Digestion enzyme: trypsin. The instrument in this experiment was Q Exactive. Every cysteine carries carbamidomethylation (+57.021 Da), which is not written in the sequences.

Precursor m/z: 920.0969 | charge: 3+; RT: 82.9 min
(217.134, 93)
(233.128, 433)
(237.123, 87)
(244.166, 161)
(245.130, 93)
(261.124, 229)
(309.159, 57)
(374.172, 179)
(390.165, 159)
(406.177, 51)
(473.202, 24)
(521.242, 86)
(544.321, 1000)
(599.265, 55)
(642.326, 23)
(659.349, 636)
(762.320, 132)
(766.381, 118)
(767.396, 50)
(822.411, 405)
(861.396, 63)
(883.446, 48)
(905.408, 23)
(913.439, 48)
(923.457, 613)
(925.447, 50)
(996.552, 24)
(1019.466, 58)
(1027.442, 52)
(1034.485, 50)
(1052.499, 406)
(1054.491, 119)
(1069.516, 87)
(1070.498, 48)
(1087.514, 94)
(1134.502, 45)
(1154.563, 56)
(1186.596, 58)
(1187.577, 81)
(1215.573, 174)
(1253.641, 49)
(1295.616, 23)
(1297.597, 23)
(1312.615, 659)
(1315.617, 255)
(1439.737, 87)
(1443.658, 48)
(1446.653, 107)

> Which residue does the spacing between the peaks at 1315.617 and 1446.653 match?
The observed gap, 131.036, agrees with the residue mass of methionine (M), 131.040.

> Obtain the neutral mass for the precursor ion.
The expression (m/z − 1.00728) × 3 evaluates to 2757.269 Da.

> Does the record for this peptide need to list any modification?
Yes, the peptide is modified: deamidation on N18.

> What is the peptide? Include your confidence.
KTYPFEFSSVEMPYETYN[Deamidated]GVNVR - very strong

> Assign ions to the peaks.
544.321 is y5, 1312.615 is y11, 659.349 is y6, 923.457 is y8, 233.128 is YP-CO internal, 1052.499 is y9, 822.411 is y7, 1315.617 is b11, 261.124 is YP internal, 374.172 is PFE internal, 1215.573 is y10, 390.165 is PYE internal, 766.381 is b6, 1446.653 is b12, 1087.514 is b9, 245.130 is PF internal, 217.134 is PF-CO internal, 237.123 is b4-NH3++, 1069.516 is b9-H2O, 521.242 is PFEF internal, 1186.596 is b10, 1034.485 is y9-H2O, 1070.498 is b9-NH3, 913.439 is b7, 1443.658 is y12, 642.326 is y6-NH3, 1297.597 is b11-H2O

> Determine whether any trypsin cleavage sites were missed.
Missed cleavage count: 1; located after K1.

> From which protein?
Vacuolar protein sorting-associated protein 26A (VPS26A, Q9FJD0), residues 104 to 126.

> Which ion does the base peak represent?
m/z 544.321 corresponds to y5, i.e. the last 5 residues (GVNVR), charge 1+.

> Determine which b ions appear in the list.
b6, b7, b9, b10, b11 and b12.